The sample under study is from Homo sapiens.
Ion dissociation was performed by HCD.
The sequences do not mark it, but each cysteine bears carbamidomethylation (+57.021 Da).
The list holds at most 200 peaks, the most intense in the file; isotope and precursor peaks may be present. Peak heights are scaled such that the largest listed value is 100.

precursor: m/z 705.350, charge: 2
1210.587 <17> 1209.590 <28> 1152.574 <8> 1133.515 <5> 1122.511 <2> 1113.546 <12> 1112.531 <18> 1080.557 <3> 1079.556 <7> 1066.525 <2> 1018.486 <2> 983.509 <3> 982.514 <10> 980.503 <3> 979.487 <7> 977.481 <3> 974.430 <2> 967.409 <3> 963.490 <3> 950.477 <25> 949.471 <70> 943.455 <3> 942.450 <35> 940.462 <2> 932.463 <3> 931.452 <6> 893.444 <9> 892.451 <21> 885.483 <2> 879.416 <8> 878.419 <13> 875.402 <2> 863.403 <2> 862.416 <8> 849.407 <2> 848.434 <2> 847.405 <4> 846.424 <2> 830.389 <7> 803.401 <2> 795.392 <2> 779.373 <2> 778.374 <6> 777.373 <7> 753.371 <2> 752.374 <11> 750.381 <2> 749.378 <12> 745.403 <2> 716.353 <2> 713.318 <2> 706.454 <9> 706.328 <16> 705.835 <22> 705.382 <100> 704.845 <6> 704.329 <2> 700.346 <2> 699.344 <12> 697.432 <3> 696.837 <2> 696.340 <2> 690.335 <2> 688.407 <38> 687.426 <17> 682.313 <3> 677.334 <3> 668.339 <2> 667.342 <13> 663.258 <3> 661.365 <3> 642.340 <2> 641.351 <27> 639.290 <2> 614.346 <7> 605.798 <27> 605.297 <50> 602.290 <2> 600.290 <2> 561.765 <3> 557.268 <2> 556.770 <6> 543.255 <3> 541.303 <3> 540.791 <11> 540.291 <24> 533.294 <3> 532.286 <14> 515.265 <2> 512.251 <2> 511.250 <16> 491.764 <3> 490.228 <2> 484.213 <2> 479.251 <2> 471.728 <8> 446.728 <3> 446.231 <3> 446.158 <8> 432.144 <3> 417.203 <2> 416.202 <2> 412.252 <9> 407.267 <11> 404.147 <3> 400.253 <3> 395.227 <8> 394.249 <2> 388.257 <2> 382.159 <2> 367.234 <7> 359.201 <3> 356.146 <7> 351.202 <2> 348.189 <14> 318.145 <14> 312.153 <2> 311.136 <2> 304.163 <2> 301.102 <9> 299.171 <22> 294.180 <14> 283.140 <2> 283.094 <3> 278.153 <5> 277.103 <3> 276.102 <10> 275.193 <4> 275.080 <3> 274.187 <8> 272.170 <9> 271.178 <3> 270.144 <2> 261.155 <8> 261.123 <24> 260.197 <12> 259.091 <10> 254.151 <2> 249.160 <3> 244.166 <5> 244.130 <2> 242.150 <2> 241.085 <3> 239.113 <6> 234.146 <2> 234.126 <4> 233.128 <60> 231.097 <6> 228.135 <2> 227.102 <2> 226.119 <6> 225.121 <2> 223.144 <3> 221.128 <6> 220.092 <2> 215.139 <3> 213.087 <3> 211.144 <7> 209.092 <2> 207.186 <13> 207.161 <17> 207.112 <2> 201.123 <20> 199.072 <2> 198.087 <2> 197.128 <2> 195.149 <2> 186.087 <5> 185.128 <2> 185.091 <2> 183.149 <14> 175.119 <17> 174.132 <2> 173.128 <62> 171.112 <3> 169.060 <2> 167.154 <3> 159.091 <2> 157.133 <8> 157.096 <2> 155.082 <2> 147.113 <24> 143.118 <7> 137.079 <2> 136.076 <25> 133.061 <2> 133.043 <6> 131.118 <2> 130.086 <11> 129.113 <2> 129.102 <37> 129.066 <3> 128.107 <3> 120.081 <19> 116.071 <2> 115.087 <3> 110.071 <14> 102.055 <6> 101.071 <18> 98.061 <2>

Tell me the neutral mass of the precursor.
1408.685 Da = 2 × (m/z − 1.00728).

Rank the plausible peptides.
TVPYGPQGVYSNK - fairly high, 90%

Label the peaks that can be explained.
* 101.07 = imm(Q)
* 129.10 = y1-H2O
* 130.09 = y1-NH3
* 136.08 = imm(Y)
* 137.08 = imm(Y) isotope
* 147.11 = y1
* 173.13 = a2
* 174.13 = a2 isotope
* 201.12 = b2
* 244.13 = y2-NH3
* 261.16 = y2
* 283.14 = internal GPQ
* 318.15 = internal PYG
* 348.19 = y3
* 446.73 = y8^2+
* 511.25 = y4
* 512.25 = y4 isotope
* 543.26 = internal PYGPQ
* 556.77 = y10^2+
* 557.27 = y10^2+ isotope
* 605.30 = y11^2+
* 605.80 = y11^2+ isotope
* 667.34 = y6
* 668.34 = y6 isotope
* 696.84 = parent-NH3^2+
* 795.39 = y7
* 892.45 = y8
* 949.47 = y9
* 950.48 = y9 isotope
* 1112.53 = y10
* 1209.59 = y11
* 1210.59 = y11 isotope